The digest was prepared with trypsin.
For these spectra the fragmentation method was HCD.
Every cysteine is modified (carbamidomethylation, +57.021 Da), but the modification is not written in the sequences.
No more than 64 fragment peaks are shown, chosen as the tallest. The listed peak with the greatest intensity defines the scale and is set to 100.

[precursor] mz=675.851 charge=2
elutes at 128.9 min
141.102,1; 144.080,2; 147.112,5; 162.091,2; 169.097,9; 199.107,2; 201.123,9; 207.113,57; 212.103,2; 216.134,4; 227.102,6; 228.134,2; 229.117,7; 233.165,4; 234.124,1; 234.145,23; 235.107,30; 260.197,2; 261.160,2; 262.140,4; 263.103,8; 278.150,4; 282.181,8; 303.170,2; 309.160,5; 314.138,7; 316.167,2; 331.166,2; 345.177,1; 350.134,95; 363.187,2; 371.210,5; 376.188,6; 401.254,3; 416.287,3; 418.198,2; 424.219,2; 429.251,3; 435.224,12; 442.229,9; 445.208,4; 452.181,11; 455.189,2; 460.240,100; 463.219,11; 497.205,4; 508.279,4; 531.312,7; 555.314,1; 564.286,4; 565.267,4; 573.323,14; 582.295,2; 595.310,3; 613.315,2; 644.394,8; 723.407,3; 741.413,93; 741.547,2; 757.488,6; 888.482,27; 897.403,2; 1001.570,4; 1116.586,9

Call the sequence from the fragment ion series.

Precursor m/z 675.851 at 2+ works out to 1349.687 Da neutral mass.

y series, C-terminal end first, starting from the mass of water plus a proton (19.018):
y1 147.112: +128.094 = K
y2 234.145: +87.033 = S
y3 363.187: +129.042 = E
y4 460.240: +97.053 = P
y5 573.323: +113.083 = L/I
y7 741.413: +168.090 = maybe A + P; order not shown
y8 888.482: +147.069 = F
y9 1001.570: +113.088 = L/I
y10 1116.586: +115.016 = D
From the end of the y ladder to the whole peptide (MH+): 234.11 = maybe A + Y, or F + S, or H + P; order not shown

b ions: N-terminus first, starting mass one proton (1.007):
b2 235.107: +234.100 = maybe A + Y, or F + S, or H + P; order not shown
b3 350.134: +115.027 = D
b4 463.219: +113.085 = L/I

Reading, N- to C-terminus: (234.100 Da)DLF(168.090 Da)LPESK (unresolved stretches are given as masses). I and L are not distinguished.

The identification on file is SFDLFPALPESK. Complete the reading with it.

SF weighs 234.100, for the gap of 234.100.
PA weighs 168.090, for the gap of 168.090.
Calculated mass 1349.687 Da; observed 1349.687 Da.

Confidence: 99%
Annotated peaks:
internal PA-CO 141.102
y1 147.112
internal PA 169.097
internal PE-CO 199.107
internal DL-CO 201.123
a2 207.113
y2-H2O 216.134
internal PE 227.102
internal DL 229.117
internal LF-CO 233.165
y2 234.145
b2 235.107
internal LF 261.160
internal FD 263.103
internal PAL 282.181
internal FPA 316.167
y3-H2O 345.177
b3 350.134
y3 363.187
y7^2 371.210
internal FDL 376.188
internal LFPA 429.251
a4 435.224
y4-H2O 442.229
b4-H2O 445.208
y4 460.240
b4 463.219
internal PALPE 508.279
y5-H2O 555.314
y5 573.323
internal PALPES 595.310
y7-H2O 723.407
y7 741.413
y8 888.482
y9 1001.570
y10 1116.586